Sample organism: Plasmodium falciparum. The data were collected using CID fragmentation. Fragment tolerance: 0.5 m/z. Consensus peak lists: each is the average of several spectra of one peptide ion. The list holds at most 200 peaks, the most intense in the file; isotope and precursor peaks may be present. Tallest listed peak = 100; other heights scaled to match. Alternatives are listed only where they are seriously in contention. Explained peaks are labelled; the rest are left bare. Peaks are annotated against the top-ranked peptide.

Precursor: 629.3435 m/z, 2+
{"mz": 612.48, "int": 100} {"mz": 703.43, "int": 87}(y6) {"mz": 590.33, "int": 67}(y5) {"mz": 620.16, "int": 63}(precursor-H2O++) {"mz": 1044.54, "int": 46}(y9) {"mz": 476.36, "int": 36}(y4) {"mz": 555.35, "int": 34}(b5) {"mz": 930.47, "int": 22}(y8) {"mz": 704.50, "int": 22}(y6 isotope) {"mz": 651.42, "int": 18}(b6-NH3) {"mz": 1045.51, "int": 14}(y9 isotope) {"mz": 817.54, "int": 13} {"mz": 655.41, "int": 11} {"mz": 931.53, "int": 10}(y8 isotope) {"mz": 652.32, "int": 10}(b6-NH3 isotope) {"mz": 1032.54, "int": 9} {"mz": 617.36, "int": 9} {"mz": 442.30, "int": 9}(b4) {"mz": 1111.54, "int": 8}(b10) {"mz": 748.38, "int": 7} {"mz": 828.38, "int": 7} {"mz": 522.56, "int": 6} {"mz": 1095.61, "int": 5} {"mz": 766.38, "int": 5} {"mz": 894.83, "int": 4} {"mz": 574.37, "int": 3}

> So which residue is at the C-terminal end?
K, that is, lysine.

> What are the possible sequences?
VNNNLLNSIEK
Probability correct: 99%
Also possible: none